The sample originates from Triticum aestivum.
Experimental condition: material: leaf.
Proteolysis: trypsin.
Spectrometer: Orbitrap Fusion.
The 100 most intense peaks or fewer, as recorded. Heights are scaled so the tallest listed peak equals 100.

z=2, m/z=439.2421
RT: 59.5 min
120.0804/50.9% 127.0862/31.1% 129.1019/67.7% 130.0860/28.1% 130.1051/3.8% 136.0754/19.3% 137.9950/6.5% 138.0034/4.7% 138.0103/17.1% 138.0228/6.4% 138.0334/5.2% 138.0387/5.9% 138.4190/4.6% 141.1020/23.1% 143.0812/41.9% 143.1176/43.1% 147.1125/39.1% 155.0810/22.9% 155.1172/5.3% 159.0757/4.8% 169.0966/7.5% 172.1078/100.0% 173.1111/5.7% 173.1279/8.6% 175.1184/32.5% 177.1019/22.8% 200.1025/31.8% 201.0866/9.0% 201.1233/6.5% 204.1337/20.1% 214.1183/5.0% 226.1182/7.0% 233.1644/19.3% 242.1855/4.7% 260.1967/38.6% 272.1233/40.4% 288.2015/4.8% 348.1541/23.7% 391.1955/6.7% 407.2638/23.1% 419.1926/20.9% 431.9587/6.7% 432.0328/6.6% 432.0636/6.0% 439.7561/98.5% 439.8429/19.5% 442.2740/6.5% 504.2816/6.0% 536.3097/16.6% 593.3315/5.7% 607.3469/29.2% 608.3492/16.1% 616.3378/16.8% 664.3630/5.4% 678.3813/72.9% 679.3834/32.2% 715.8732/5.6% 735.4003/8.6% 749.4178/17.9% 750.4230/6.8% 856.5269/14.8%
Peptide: [Carbamidomethyl]-AAAAEFLK [75%]
Observed mass: 876.470 Da
Peak labels: Imm-F (120.0804), y1-H2O+ (129.1019), y1-NH3+ (130.0860), y1-H2O+ M+1 (130.1051), int AA (143.0812), y1+ (147.1125), a2+ (172.1078), a2+ M+1 (173.1111), b2+ (200.1025), int AE (201.0866), int AAA (214.1183), y2-H2O+ (242.1855), y2+ (260.1967), int AAE (272.1233), int AEF (348.1541), y3+ (407.2638), int AAEF (419.1926), y4+ (536.3097), y5+ (607.3469), y5+ M+1 (608.3492), y6+ (678.3813), y6+ M+1 (679.3834), y7+ (749.4178), y7+ M+1 (750.4230)